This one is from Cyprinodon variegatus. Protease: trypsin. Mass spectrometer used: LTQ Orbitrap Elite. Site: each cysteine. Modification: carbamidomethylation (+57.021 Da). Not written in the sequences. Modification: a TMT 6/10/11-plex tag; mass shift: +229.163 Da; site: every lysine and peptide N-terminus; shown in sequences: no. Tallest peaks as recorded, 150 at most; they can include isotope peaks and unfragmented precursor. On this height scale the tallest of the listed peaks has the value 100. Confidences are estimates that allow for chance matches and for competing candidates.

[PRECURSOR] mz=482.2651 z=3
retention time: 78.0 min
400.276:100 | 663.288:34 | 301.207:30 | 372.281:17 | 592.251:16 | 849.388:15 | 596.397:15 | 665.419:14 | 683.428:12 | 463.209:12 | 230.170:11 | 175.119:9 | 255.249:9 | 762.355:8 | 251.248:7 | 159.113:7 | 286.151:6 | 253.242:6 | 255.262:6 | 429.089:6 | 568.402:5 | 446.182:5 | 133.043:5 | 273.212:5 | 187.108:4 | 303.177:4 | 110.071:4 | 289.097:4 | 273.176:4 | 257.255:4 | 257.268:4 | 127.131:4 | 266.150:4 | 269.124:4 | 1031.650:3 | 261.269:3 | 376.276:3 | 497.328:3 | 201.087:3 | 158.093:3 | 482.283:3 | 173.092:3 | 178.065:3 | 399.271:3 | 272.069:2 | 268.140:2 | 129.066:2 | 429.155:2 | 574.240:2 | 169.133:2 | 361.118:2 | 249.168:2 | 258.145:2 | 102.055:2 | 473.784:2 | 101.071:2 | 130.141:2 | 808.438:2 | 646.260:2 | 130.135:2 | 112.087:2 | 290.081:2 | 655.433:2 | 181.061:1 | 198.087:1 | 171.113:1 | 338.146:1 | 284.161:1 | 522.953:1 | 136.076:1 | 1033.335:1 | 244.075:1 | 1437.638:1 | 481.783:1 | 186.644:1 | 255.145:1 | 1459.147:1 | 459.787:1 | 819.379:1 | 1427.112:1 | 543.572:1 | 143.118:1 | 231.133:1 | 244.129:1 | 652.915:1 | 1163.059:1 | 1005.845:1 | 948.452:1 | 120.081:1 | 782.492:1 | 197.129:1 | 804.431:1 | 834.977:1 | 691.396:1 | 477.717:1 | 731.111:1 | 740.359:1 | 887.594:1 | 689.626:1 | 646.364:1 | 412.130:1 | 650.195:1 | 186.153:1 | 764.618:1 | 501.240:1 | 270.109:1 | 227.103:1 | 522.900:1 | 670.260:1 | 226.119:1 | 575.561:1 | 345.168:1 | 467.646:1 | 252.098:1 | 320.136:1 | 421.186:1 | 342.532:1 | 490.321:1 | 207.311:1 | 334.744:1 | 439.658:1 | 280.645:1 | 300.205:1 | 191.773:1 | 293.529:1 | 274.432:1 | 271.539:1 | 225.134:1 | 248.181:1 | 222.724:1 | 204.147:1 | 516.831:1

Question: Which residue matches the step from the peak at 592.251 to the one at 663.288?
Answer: The distance between the peaks is 71.037, which fits the residue mass of alanine (A), 71.037.

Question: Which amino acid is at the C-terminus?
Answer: R (arginine).

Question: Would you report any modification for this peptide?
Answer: The answer is no.

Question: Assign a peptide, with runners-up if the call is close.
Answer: AVPVSVAECQR, probability 99%

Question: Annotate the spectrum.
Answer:
- b2+, 400.276
- y5+, 663.288
- b1+, 301.207
- a2+, 372.281
- y4+, 592.251
- y7+, 849.388
- b4+, 596.397
- b5-H2O+, 665.419
- b5+, 683.428
- y3+, 463.209
- tag ion, 230.170
- y1+, 175.119
- y6+, 762.355
- int VS-CO, 159.113
- y2-NH3+, 286.151
- a4+, 568.402
- y3-NH3+, 446.182
- Imm-C(cam), 133.043
- a1+, 273.212
- int VS, 187.108
- y2+, 303.177
- int CQ, 289.097
- reporter ion, 127.131
- int PVS-H2O, 266.150
- b3+, 497.328
- int AE, 201.087
- y1-NH3+, 158.093
- int AE-CO, 173.092
- int EC-H2O, 272.069
- y4-H2O+, 574.240
- int VP-CO, 169.133
- int AEC, 361.118
- int SVA, 258.145
- Imm-E, 102.055
- Imm-Q, 101.071
- reporter ion, 130.141
- y5-NH3+, 646.260
- reporter ion, 130.135
- Imm-R-NH3, 112.087
- int EC, 290.081
- a5+, 655.433
- int VA, 171.113
- int PVS, 284.161
- int VA-CO, 143.118
- y8+, 948.452
- b6+, 782.492
- int VP, 197.129

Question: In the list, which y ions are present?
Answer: y1, y2, y3, y4, y5, y6, y7 and y8.